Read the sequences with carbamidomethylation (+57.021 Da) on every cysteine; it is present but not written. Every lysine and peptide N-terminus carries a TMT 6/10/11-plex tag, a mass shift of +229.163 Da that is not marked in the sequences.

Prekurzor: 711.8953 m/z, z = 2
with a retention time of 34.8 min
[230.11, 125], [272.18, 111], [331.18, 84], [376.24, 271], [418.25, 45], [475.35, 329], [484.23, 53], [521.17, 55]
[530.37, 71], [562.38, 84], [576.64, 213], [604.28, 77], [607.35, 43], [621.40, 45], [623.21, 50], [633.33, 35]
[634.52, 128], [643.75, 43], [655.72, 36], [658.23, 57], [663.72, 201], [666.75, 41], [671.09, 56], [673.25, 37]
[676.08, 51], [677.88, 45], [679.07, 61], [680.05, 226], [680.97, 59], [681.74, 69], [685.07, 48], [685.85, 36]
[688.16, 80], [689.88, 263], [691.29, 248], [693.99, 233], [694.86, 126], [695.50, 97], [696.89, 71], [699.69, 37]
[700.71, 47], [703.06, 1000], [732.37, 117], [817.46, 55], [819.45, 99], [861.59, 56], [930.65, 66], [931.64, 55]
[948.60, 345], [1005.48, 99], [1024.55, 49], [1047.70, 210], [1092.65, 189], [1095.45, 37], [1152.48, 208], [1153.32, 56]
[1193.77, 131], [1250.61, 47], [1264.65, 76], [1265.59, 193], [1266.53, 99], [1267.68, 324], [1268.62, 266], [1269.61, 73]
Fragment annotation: 331.18: b1 | 376.24: y1 | 418.25: b2 | 475.35: y2 or b3 | 562.38: b4 | 604.28: y3 | 673.25: b5-H2O | 691.29: b5 | 703.06: precursor-H2O 2+ | 732.37: y4 | 819.45: b6 | 861.59: y5 | 948.60: y6 | 1005.48: y7 | 1047.70: b8 | 1092.65: y8
Best candidate: TSGSEQEVK
Confidence: 0.99
Modified residues: only the fixed ones; Elemental formula: C54[13C]8H105N13[15N]2O22; Theoretical neutral mass: 1421.7768 Da; Mass error: -0.5 ppm; Intensity explained: 41%; Backbone bonds with an ion: 7 of 8; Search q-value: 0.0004; Organism: Homo sapiens; Measured neutral mass: 1421.776 Da

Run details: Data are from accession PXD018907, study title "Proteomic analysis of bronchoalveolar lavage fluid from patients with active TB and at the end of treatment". Species sampled: Homo sapiens. Proteolysis: trypsin. Spectra from Orbitrap Fusion Lumos, fragmentation method CID. MS2 resolution: low (0.5 m/z tolerance).